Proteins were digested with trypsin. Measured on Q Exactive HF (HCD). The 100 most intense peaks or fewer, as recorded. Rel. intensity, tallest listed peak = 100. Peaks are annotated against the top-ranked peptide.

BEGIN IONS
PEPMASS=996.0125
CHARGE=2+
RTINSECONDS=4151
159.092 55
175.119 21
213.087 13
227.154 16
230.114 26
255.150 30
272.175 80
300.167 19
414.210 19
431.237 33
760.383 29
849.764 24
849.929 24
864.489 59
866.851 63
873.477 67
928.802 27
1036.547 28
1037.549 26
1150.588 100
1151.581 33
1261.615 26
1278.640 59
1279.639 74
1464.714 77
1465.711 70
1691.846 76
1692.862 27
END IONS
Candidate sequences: no peptide assigned